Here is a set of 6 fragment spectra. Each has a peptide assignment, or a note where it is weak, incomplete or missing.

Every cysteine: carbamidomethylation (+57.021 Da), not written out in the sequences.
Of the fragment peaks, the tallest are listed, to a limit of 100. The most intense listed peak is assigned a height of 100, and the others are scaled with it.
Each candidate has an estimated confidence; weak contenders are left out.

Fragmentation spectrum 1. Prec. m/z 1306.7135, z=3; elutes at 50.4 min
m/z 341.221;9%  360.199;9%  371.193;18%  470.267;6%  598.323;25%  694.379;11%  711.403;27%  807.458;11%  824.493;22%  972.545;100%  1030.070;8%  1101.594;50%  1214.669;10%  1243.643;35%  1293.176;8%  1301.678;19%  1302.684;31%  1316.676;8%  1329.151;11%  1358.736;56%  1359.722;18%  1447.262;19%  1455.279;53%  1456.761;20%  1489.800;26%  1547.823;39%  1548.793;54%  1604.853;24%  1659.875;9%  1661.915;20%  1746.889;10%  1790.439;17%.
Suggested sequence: NILQELLGQPVQRPASSNLLSGLMGSLEPTTSLLGQR, fairly high, 90%
Modified residues: none
Bonds covered: 14 of 36
From protein: Eukaryotic translation initiation factor 4E transporter (EIF4ENIF1, Q9NRA8)
Protein's organism: Homo sapiens
Residues whose order the peaks leave open: N1-L3, Q4-E5, G8-Q9, P10-Q12, R13-L19, G22-M24, G25-S26, P29-L34, G35-R37
Identified fragments: 341.221 -> b3 | 360.199 -> y3 | 371.193 -> internal LQE | 598.323 -> b5 | 694.379 -> b6-NH3 | 711.403 -> b6 | 807.458 -> b7-NH3 | 824.493 -> b7 | 972.545 -> y9 | 1030.070 -> b19++ | 1101.594 -> y10 | 1214.669 -> y11 | 1293.176 -> y25++ | 1358.736 -> y13 | 1455.279 -> y28++ | 1547.823 -> y30++ | 1659.875 -> y16 | 1746.889 -> y17

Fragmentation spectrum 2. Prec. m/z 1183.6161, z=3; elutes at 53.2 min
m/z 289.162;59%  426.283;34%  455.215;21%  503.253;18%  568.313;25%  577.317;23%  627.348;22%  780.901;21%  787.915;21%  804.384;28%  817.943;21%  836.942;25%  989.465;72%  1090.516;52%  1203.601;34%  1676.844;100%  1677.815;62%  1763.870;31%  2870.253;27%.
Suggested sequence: RIGVPEEVSSVVCFLLSPAASFITGQSVDVDGGR, fairly high, 90%
Modified residues: only the fixed ones
Bonds covered: 11 of 33
From protein: Peroxisomal trans-2-enoyl-CoA reductase (PECR, Q9BY49)
Protein's organism: Homo sapiens
Residues whose order the peaks leave open: R1-V4, P5-V11, V12-L15, P18-F22, G25-Q26, S27-D29, V30-D31, G32-R34
Identified fragments: 289.162 -> y3 | 426.283 -> b4 | 455.215 -> internal VPEE | 503.253 -> y5 | 568.313 -> b11-H2O++ | 577.317 -> b11++ | 804.384 -> y8 | 836.942 -> b15++ | 989.465 -> y10 | 1090.516 -> y11 | 1203.601 -> y12 | 1676.844 -> y17 | 1763.870 -> y18

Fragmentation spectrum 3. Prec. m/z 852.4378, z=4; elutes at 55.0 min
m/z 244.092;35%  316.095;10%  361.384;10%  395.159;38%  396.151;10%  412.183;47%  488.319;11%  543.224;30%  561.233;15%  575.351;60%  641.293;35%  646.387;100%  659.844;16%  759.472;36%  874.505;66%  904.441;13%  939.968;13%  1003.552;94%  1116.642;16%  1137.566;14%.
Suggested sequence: GADMSVPDEKGNPPLWLALANNLEDIASTLVR, fairly high, 90%
Modified residues: none
Bonds covered: 8 of 31
From protein: Rabankyrin-5 (ANKFY1, Q9P2R3)
Protein's organism: Homo sapiens
Residues whose order the peaks leave open: G1-D3, M4-V6, P7-L17, A18-E24, T29-R32
Identified fragments: 244.092 -> b3 | 488.319 -> y4 | 543.224 -> b6-H2O | 561.233 -> b6 | 575.351 -> y5 | 641.293 -> internal PDEKGN | 646.387 -> y6 | 759.472 -> y7 | 874.505 -> y8 | 904.441 -> b17++

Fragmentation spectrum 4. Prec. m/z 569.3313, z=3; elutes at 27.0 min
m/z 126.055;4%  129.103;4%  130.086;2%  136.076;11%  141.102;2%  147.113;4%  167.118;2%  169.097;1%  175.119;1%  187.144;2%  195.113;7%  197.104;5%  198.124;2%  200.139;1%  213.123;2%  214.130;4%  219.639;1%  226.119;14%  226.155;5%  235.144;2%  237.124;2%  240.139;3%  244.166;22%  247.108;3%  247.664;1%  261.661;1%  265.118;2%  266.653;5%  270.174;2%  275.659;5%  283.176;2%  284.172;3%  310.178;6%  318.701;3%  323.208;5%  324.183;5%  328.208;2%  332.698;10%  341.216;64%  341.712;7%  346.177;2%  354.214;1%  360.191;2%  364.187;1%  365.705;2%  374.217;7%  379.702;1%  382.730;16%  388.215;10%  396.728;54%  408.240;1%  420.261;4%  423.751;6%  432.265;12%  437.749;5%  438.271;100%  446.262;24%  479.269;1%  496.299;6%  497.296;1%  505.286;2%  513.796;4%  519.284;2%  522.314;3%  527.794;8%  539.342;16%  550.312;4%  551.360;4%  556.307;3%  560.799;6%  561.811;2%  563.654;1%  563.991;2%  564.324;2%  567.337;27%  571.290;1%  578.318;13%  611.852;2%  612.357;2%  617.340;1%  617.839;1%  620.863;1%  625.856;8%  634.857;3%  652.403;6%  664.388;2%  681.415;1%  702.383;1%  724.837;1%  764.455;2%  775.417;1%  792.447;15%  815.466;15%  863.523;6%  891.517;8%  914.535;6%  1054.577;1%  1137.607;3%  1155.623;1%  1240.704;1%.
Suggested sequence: NIIVLDSDITAIYKK, low, 60%
Identified fragments: 129.103 -> y1-H2O | 130.086 -> y1-NH3 | 136.076 -> imm(Y) | 147.113 -> y1 | 200.139 -> a2 | 219.639 -> y3++ | 323.208 -> b3-H2O | 341.216 -> b3 | 420.261 -> y3-H2O | 438.271 -> y3 | 551.360 -> y4 | 563.654 -> precursor-NH3+++ | 563.991 -> precursor-NH3+++ isotope | 564.324 -> precursor-NH3+++ 2nd isotope | 1137.607 -> b11-H2O | 1155.623 -> b11

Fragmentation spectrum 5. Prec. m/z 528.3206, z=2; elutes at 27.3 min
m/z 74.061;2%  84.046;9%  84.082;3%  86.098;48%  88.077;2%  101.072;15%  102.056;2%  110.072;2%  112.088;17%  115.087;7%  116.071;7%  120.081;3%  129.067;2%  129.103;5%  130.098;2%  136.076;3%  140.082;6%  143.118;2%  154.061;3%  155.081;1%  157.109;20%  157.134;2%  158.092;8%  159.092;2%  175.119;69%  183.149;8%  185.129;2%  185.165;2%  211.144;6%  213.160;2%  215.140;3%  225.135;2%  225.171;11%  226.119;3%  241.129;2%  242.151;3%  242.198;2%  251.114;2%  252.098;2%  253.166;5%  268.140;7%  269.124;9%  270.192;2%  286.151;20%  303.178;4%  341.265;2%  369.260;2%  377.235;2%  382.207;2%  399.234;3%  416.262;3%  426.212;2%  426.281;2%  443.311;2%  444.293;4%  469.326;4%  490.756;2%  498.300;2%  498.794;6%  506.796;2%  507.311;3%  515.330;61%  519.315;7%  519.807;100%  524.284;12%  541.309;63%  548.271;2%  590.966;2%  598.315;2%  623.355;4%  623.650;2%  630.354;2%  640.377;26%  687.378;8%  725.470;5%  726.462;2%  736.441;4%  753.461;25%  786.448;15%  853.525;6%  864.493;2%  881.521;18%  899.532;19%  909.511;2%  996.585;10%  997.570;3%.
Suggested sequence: RLVGDVIQR, high, 99%
Modified residues: none
Bonds covered: 8 of 8
From protein: Nucleoside diphosphate kinase, mitochondrial (NME4, O00746)
Protein's organism: Homo sapiens
Residues whose order the peaks leave open: none
Identified fragments: 84.046 -> imm(Q-NH3) | 86.098 -> imm(L/I) | 101.072 -> imm(Q) | 112.088 -> imm(R-NH3) | 157.109 -> y1-H2O | 158.092 -> y1-NH3 | 175.119 -> y1 | 185.165 -> internal LV-CO | 213.160 -> internal LV | 242.151 -> internal IQ | 242.198 -> a2 | 253.166 -> b2-NH3 | 270.192 -> b2 | 286.151 -> y2-NH3 | 303.178 -> y2 | 341.265 -> a3 | 369.260 -> b3 | 377.235 -> b7++ | 399.234 -> y3-NH3 | 416.262 -> y3 | 426.281 -> b4 | 498.300 -> y4-NH3 | 515.330 -> y4 | 519.315 -> precursor-H2O++ | 519.807 -> precursor-NH3++ | 524.284 -> b5-NH3 | 541.309 -> b5 | 623.355 -> b6-NH3 | 630.354 -> y5 | 640.377 -> b6 | 687.378 -> y6 | 725.470 -> a7 | 736.441 -> b7-NH3 | 753.461 -> b7 | 786.448 -> y7 | 853.525 -> a8 | 864.493 -> b8-NH3 | 881.521 -> b8 | 899.532 -> y8

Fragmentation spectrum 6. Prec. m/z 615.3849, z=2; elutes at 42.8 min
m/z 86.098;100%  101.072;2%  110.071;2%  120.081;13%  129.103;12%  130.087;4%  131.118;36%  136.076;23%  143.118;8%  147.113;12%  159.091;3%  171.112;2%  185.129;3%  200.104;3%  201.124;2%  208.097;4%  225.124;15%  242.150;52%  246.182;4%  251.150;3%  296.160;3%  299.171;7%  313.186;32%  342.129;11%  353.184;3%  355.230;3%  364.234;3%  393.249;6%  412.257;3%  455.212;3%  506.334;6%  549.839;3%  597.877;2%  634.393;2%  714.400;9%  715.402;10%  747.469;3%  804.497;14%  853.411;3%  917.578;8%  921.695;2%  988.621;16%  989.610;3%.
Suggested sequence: LQALGLQLFVK, high, 99%
Modified residues: none
Bonds covered: 9 of 10
From protein: Alanine--glyoxylate aminotransferase (AGXT, P21549)
Protein's organism: Homo sapiens
Residues whose order the peaks leave open: L1-Q2
Identified fragments: 86.098 -> imm(L/I) | 101.072 -> imm(Q) | 120.081 -> imm(F) | 129.103 -> y1-H2O | 130.087 -> y1-NH3 | 143.118 -> internal LG-CO | 147.113 -> y1 | 171.112 -> internal LG | 185.129 -> internal AL | 200.104 -> internal QA | 225.124 -> b2-NH3 | 242.150 -> b2 | 246.182 -> y2 | 296.160 -> b3-NH3 | 299.171 -> internal GLQ | 313.186 -> b3 | 393.249 -> y3 | 412.257 -> internal LGLQ | 506.334 -> y4 | 634.393 -> y5 | 747.469 -> y6 | 804.497 -> y7 | 917.578 -> y8 | 988.621 -> y9

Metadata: Sample: Homo sapiens. Recorded for this sample: strain: HepG2; material: cells; genotype: overexpression of Flag/SBP-tagged PHF2; extract: anti-Flag affinity pull-down; treatment: bait: Flag/SBP-PHF2. Digestion: trypsin. How were the spectra acquired? On Q Exactive, using HCD.